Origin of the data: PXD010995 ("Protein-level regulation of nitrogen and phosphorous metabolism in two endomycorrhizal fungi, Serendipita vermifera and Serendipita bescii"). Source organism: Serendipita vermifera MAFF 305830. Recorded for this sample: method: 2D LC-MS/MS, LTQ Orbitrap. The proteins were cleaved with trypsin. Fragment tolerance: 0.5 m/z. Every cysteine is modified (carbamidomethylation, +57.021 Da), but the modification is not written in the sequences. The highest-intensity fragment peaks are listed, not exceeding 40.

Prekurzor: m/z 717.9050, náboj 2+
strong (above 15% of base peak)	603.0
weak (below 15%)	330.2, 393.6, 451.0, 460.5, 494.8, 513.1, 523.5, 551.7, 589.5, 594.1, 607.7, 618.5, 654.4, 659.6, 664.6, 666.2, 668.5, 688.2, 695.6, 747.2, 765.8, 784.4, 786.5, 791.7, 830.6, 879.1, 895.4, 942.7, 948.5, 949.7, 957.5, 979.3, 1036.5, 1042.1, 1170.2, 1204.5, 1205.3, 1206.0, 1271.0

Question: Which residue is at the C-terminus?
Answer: Lysine, i.e. K.

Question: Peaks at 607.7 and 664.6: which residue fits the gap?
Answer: A difference of 56.9 is observed; it matches glycine (G), residue mass 57.0.

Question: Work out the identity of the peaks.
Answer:
y12++ 603.0
y6 664.6
y5-H2O 589.5
y13++ 668.5
y5 607.7
b13-H2O 1271.0

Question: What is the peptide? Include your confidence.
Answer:
1) VMPAGTITGLTFVK [0.99]